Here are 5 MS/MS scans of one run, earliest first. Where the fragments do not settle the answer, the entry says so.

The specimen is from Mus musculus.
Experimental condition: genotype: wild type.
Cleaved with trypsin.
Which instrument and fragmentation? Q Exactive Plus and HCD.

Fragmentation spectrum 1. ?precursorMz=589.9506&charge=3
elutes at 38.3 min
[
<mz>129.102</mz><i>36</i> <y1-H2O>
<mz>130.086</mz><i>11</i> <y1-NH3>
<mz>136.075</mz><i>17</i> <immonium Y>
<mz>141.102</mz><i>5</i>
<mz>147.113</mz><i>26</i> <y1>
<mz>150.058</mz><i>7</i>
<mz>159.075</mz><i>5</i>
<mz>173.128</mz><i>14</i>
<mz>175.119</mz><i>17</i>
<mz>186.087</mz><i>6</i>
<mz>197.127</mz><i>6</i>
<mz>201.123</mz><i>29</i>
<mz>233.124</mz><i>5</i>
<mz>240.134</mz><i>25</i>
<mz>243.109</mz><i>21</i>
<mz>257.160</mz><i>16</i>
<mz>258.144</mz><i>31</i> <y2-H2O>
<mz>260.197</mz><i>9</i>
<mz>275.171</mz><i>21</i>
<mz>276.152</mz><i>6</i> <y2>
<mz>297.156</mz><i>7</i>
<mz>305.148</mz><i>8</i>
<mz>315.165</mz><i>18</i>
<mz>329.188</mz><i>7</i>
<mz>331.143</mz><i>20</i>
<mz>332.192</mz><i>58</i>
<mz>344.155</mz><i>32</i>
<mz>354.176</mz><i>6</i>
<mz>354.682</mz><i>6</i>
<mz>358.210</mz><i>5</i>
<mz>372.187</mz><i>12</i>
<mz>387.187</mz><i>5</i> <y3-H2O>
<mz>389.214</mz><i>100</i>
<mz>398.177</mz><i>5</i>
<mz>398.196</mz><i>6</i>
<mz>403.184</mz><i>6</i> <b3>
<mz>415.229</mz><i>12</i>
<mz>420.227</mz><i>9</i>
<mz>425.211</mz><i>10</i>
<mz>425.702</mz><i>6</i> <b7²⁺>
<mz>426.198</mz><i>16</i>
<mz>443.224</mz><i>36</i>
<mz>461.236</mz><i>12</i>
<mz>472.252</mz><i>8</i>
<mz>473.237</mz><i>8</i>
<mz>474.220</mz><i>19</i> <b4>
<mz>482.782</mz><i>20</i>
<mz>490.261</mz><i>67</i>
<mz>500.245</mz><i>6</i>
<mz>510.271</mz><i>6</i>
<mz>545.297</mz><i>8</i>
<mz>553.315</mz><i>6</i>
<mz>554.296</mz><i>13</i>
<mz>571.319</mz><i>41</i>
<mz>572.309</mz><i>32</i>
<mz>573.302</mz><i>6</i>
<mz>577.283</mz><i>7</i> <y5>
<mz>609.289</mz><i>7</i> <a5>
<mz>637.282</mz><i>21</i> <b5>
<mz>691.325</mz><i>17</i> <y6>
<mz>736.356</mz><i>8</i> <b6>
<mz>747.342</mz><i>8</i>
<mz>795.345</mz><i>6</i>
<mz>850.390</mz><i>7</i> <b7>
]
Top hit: HH(cam)AAYVNNLNATEEK
Reliability: unlikely, 25%
Runners-up: (cam)-HHAAYVNNLNATEEK [unlikely, 25%]; H(cam)HAAYVNNLNATEEK [unlikely, 20%]
Localization is not certain.

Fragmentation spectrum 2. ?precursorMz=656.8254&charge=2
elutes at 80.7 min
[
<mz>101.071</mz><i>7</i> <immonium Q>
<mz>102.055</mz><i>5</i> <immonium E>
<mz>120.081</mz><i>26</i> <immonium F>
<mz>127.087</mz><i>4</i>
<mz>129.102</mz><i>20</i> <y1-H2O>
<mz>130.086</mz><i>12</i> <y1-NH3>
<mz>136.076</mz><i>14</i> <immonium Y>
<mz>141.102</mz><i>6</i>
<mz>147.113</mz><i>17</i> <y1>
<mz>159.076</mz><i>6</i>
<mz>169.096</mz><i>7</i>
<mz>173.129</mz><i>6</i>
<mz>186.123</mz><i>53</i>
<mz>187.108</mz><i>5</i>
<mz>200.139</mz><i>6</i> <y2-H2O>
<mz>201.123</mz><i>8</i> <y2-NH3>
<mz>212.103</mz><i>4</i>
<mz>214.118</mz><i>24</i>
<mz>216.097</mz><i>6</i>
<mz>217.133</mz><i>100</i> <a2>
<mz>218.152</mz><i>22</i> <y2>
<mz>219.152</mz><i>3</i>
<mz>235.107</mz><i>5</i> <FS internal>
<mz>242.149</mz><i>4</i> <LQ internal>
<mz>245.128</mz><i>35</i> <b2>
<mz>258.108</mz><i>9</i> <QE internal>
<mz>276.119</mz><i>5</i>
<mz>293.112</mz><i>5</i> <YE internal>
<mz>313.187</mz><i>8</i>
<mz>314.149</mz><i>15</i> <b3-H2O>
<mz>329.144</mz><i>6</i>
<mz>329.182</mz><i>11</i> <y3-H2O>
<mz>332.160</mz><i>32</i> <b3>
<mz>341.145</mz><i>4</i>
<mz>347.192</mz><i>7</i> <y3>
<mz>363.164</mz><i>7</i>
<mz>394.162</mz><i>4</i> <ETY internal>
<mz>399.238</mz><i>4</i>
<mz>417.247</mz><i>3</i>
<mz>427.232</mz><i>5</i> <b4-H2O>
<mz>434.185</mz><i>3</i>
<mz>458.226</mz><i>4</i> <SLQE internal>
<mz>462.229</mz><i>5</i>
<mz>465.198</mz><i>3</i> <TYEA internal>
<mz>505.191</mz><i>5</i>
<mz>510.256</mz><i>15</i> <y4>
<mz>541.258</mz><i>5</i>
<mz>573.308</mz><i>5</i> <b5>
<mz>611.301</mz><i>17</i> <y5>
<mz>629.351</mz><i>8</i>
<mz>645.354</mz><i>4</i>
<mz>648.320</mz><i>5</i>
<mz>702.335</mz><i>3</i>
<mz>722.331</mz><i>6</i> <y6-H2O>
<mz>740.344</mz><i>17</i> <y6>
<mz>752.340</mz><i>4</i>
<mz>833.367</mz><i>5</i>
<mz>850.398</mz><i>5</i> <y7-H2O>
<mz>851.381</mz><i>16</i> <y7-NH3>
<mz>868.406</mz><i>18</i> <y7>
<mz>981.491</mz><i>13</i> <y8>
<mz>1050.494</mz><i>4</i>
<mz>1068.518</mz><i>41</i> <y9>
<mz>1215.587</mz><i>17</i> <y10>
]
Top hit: PFSLQETYEAK
Reliability: confident, 99%
Precursor mass error: +1.2 ppm; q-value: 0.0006

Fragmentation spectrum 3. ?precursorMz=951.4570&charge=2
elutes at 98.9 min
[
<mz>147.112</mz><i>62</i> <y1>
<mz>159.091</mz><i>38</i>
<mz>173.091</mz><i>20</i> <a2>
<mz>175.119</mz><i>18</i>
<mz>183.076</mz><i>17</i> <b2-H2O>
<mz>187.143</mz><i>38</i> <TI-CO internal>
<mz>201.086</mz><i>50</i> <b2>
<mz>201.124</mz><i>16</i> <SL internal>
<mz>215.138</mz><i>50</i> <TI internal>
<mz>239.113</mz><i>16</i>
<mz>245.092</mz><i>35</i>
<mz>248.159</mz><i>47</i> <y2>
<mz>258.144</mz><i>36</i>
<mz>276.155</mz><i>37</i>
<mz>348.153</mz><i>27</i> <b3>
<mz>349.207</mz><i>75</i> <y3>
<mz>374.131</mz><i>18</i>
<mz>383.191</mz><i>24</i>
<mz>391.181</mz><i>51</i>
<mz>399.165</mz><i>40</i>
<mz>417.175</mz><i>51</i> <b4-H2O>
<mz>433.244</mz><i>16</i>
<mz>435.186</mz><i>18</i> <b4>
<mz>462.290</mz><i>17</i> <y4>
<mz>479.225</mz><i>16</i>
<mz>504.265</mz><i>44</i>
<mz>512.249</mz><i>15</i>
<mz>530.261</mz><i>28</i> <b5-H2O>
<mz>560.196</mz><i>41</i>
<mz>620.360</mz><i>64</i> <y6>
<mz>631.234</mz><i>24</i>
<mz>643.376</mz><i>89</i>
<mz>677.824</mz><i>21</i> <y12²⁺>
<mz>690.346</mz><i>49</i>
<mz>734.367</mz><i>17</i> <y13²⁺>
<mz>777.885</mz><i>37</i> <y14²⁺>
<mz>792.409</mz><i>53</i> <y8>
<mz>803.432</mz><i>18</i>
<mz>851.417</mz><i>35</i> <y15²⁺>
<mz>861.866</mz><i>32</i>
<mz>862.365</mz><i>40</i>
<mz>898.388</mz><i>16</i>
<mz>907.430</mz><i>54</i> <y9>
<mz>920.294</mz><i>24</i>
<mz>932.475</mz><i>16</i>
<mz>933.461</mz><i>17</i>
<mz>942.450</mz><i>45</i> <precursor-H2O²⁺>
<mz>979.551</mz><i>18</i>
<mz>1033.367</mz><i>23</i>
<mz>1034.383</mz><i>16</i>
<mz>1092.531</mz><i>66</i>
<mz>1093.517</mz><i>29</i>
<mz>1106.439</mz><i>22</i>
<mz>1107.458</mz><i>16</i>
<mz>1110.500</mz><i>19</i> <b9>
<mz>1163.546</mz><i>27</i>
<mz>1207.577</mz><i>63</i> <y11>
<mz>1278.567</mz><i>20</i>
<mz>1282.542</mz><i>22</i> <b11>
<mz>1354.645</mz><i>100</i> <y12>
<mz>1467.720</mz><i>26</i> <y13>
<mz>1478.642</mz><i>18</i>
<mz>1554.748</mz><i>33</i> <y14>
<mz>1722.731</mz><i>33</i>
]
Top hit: EAFSLFDK(cam)DGDGTITTK
Reliability: likely, 75%

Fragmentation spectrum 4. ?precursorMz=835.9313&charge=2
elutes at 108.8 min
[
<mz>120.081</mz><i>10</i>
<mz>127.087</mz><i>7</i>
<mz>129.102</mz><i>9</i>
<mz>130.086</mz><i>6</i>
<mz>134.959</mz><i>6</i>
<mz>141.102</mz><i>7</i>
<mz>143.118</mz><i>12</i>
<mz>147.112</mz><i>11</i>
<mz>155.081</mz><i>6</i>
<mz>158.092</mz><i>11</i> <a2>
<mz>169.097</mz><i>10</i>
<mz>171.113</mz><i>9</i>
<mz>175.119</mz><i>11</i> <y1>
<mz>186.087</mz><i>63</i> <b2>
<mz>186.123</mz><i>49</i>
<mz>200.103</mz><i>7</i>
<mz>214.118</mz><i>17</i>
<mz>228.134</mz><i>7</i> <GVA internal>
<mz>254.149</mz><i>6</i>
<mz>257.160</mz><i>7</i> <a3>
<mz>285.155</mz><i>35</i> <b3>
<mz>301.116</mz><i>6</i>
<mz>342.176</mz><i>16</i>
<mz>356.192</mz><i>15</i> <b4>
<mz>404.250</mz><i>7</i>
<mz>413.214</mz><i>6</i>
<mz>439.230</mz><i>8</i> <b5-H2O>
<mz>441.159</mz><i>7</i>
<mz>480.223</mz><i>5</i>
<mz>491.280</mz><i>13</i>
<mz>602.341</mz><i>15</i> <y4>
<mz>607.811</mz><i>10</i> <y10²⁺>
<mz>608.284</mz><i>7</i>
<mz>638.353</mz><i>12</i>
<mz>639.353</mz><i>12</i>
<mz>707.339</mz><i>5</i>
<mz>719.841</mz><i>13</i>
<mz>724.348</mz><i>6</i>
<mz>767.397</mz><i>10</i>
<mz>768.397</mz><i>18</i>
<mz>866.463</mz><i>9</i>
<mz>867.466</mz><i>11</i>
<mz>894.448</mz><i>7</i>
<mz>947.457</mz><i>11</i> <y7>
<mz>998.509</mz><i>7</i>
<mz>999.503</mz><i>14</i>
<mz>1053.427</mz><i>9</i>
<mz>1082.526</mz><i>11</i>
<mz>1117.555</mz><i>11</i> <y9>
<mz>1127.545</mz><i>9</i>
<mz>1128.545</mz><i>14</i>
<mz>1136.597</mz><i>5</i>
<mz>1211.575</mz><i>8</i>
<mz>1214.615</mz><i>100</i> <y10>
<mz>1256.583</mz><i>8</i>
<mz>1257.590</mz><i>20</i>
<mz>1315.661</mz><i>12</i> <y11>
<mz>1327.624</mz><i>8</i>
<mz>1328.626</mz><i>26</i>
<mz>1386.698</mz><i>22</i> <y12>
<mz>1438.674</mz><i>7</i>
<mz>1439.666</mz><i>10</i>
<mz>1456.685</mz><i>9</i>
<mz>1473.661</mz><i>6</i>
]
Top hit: (cam)-AGVATPGLTEDQLWR
Reliability: likely, 75%

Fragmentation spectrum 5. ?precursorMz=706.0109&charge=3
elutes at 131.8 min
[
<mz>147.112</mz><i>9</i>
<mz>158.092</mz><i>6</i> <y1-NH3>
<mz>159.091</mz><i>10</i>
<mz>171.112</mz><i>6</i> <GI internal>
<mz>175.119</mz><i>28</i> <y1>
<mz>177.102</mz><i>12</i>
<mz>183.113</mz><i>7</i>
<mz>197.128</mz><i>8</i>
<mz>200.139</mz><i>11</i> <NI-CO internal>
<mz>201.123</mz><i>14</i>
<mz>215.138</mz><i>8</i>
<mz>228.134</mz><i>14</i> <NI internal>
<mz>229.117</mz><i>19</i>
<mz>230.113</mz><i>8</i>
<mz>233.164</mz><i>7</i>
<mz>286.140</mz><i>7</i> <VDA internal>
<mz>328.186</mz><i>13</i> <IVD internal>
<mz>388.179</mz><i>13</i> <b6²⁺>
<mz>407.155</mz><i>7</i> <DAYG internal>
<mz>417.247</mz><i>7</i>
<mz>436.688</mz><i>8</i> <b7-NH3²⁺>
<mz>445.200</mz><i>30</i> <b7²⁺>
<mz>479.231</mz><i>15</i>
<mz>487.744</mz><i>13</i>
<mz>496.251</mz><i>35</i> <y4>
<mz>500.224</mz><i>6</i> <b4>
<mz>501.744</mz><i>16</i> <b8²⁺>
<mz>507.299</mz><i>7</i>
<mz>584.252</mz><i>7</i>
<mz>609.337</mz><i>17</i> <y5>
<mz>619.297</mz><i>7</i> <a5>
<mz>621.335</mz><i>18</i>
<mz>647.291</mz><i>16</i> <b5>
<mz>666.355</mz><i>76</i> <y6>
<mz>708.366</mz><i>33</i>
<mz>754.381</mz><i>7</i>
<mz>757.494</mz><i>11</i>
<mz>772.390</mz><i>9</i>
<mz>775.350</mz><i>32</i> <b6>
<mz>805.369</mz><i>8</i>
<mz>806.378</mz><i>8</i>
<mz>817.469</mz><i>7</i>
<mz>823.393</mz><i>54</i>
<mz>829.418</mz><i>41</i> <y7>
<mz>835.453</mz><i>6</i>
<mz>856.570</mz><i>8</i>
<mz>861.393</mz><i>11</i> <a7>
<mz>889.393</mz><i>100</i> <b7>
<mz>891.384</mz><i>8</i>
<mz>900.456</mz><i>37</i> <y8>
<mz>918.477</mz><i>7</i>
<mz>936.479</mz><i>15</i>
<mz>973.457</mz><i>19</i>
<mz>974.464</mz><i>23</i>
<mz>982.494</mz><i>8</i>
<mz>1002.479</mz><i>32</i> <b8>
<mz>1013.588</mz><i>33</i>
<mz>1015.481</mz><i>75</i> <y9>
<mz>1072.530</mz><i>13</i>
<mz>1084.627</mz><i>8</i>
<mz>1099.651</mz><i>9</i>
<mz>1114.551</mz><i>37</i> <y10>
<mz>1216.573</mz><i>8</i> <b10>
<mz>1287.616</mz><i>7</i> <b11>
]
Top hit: FTH(cam)GFQNIVDAYGIGTYR
Reliability: possible, 50%
Runners-up: (cam)-FTHGFQNIVDAYGIGTYR [unlikely, 20%]
Localization is not certain.